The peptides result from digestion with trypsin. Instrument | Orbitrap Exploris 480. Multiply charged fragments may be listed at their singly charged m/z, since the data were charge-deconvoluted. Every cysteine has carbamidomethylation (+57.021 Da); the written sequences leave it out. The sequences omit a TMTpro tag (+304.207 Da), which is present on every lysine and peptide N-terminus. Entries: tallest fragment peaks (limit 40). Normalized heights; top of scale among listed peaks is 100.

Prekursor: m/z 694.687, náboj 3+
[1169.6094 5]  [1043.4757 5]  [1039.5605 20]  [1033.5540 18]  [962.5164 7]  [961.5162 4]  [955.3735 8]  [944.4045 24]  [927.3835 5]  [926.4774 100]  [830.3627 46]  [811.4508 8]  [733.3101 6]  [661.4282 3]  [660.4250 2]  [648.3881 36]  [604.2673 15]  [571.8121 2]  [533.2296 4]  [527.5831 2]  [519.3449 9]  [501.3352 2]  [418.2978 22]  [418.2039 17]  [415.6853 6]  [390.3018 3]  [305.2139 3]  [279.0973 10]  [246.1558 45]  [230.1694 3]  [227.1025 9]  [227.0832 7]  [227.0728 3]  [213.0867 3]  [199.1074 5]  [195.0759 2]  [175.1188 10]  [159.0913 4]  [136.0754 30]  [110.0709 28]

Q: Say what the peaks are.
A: 175.1188 -> y1 +R, 246.1558 -> y2 +A, 418.2039 -> y4 +GD, 533.2296 -> y5 +D, 604.2673 -> y6 +A, 733.3101 -> y7 +E, 830.3627 -> y8 +P, 415.6853 -> y8++, 944.4045 -> y9 +N, 1043.4757 -> y10 +V, 418.2978 -> b1 +I, 519.3449 -> b2 +T, 648.3881 -> b3 +E, 811.4508 -> b4 +Y, 926.4774 -> b5 +D, 1039.5605 -> b6 +L, 927.3835 -> y9-NH3, 501.3352 -> b2-H2O, 390.3018 -> a1, 199.1074 -> internal PE-CO, 227.1025 -> internal PE, 279.0973 -> internal YD, 136.0754 -> immonium Y, 305.2139 -> whole tag

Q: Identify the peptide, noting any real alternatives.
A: ITEYDLVNPEADGDAR 90%

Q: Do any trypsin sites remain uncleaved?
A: No missed sites.